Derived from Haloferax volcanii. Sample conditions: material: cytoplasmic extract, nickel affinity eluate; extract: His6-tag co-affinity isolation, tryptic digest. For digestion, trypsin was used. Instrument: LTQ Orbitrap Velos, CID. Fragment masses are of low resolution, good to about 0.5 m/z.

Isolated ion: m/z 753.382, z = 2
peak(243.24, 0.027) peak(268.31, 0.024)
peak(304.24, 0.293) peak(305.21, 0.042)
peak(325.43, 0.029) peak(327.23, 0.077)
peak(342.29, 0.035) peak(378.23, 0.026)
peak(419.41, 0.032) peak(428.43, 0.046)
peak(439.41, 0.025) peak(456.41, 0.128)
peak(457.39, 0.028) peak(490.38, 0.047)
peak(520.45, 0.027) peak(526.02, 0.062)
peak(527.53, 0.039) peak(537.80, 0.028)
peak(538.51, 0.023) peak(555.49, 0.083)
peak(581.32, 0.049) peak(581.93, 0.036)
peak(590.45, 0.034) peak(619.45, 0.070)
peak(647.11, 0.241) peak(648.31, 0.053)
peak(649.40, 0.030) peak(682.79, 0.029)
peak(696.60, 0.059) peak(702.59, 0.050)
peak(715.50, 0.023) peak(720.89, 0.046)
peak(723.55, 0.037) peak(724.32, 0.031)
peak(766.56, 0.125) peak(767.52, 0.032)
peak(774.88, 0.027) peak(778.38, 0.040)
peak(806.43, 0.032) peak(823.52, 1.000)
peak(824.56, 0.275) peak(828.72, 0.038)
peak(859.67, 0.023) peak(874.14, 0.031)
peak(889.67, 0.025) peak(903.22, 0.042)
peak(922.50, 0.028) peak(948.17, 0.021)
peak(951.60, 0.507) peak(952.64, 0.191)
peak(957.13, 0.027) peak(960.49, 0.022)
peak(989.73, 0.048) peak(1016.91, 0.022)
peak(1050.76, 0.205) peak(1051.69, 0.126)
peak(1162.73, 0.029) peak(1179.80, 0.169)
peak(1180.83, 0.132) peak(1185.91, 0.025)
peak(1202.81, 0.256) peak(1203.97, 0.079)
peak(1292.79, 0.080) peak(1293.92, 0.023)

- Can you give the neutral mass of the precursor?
  (m/z − 1.00728) × 2 = 1504.749 Da.

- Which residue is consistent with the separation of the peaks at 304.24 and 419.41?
  The separation is 115.17, consistent with aspartate (D) at residue mass 115.03.

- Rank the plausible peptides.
  #1 NVLEVKGFEADER (99%)

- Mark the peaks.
  y2 304.24, b3 327.23, y3 419.41, a4 428.43, b4-NH3 439.41, b4 456.41, b4 13C 457.39, y4 490.38, y9++ 526.02, a5 527.53, b5-NH3 538.51, b5 555.49, y10++ 590.45, y5 619.45, y11++ 647.11, y12++ 696.60, b7-NH3 723.55, y6 766.56, y6 13C 767.52, y7-NH3 806.43, y7 823.52, y7 13C 824.56, a8 859.67, y8 951.60, y8 13C 952.64, y9 1050.76, y9 13C 1051.69, y10-NH3 1162.73, y10 1179.80, y10 13C 1180.83, b11 1202.81, b11 13C 1203.97, y11 1292.79, y11 13C 1293.92